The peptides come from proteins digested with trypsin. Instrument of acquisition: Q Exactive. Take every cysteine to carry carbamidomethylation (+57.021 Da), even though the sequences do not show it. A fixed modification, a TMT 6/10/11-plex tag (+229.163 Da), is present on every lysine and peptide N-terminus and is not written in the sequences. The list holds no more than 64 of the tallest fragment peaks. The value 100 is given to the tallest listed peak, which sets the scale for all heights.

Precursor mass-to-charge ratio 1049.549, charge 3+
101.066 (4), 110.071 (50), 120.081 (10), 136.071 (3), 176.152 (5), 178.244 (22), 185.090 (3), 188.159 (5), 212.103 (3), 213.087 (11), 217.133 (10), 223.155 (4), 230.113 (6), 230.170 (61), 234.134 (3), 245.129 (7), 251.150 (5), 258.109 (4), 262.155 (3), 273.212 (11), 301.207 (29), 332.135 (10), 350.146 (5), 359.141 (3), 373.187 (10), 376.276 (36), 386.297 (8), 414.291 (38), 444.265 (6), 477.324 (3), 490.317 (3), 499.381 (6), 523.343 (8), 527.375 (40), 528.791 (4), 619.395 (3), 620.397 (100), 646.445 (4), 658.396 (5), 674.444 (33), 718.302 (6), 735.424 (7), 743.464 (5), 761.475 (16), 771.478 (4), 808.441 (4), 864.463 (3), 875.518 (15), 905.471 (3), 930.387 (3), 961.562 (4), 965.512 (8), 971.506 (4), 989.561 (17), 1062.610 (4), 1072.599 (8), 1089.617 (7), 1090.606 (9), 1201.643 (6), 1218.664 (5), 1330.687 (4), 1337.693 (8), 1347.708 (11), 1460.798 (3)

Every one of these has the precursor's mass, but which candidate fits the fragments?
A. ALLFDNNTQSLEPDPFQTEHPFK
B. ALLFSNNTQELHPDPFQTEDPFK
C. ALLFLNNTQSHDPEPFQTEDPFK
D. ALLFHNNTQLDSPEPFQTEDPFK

ALLFSNNTQELHPDPFQTEDPFK, labeled B. Matched b and y ions by option: 7 for A, 19 for B, 12 for C and 12 for D.

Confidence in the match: 0.99
Ions assigned:
m/z 110.07: H immonium
m/z 120.08: F immonium
m/z 185.09: int(PD-CO)
m/z 212.10: int(TQ-H2O)
m/z 213.09: int(PD)
m/z 217.13: int(PF-CO)
m/z 223.16: int(LH-CO)
m/z 230.11: int(TQ)
m/z 230.17: tag ion
m/z 245.13: int(PF)
m/z 251.15: int(LH)
m/z 258.11: int(QE)
m/z 273.21: a1
m/z 301.21: b1
m/z 350.15: int(HPD)
m/z 373.19: int(PFQ)
m/z 376.28: y1
m/z 386.30: a2
m/z 414.29: b2
m/z 499.38: a3
m/z 523.34: y2
m/z 527.38: b3
m/z 620.40: y3
m/z 646.45: a4
m/z 674.44: b4
m/z 718.30: int(PFQTED)
m/z 735.42: y4
m/z 743.46: b5-H2O
m/z 761.48: b5
m/z 864.46: y5
m/z 875.52: b6
m/z 905.47: b14 2+
m/z 961.56: a7
m/z 965.51: y6
m/z 989.56: b7
m/z 1062.61: a8
m/z 1072.60: b8-H2O
m/z 1090.61: b8
m/z 1201.64: b9-NH3
m/z 1218.66: b9
m/z 1330.69: b10-NH3
m/z 1337.69: y9
m/z 1347.71: b10
m/z 1460.80: b11